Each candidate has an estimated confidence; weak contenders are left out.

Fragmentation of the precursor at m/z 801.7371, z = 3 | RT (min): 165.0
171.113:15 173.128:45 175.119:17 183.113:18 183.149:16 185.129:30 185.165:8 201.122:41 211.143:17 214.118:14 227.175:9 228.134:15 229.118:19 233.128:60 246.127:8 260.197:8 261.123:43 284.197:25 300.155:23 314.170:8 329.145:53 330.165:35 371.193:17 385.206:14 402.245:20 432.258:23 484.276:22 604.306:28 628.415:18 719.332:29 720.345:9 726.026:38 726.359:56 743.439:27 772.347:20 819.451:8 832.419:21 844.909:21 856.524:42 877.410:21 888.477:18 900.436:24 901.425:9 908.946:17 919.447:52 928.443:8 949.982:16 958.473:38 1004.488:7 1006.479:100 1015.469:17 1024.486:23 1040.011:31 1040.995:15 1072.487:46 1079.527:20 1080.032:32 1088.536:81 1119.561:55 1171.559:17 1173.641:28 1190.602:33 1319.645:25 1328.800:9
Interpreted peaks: 260.20 (y2 +LK), 819.45 (y7), 844.91 (y15++), 908.95 (y16++ +Q), 958.47 (y17++ +V), 1040.01 (y18++ +Y), 1088.54 (y19++ +P), 726.03 (y19+++), 228.13 (b3 +GAV), 900.44 (y16-NH3++), 1079.53 (y19-H2O++), 1080.03 (y19-NH3++), 726.36 (y19+++ iso1)
Peptide candidates:
* GAVPYVQAFDSLLANPVAEYLK and a calcium ion in place of two protons (+37.947 Da), position not fixed by the fragments (prob. 35%)
Observed mass: 2402.189 Da

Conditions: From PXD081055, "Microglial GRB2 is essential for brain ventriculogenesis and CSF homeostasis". The analysed material came from Mus musculus. Recorded for this sample: material: whole brain; genotype: wild type (Grb2 fl/fl control). Protease used: trypsin. The instrument in this experiment was Q Exactive Plus; ions were fragmented by HCD.